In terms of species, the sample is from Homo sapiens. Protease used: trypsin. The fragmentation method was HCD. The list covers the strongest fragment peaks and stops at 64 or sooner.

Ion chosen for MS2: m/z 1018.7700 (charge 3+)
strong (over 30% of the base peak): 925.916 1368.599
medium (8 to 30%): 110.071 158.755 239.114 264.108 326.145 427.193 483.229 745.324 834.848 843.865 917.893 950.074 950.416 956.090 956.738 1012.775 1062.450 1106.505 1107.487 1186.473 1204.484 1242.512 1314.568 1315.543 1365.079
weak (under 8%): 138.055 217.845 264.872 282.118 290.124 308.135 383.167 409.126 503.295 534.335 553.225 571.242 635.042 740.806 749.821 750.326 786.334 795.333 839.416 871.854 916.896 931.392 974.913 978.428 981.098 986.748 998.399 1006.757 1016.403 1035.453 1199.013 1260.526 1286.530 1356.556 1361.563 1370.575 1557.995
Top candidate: STHTGSSC(+57.02)IGTDPNRN(+0.98)FDAGWC(+57.02)EIGASR
Certainty: strong
Mods: carbamidomethylation on C8, deamidation on N16 and carbamidomethylation on C22 | Mass error: -3.6 ppm | Matched intensity: 68% | Source protein: Carboxypeptidase B (CPB1, P15086) | Precursor neutral mass: 3053.288 Da | Order not shown by the fragments: S1-H3, G5-S6, C8-I9, G10-D12, P13-R15, F17-D18, W21-E23, I24-G25, A26-R28
Peak identities:
- 110.071: imm(H)
- 239.114: internal TH
- 308.135: b3-18
- 326.145: b3
- 383.167: internal HTGS
- 427.193: b4
- 483.229: internal DPNR
- 503.295: y5
- 571.242: b6
- 745.324: internal PNRN(+0.98)FD
- 786.334: b15^2
- 834.848: b16-18^2
- 843.865: b16^2
- 916.896: y16-18^2
- 925.916: y16^2
- 931.392: b9
- 974.913: b18^2
- 978.428: y8
- 1012.775: p-18^3
- 1035.453: y9
- 1062.450: y19^2
- 1106.505: y10
- 1186.473: b12-18
- 1199.013: y21^2
- 1204.484: b12
- 1314.568: y24^2
- 1356.556: y25-17^2
- 1361.563: b25^2
- 1365.079: y25^2
- 1368.599: y12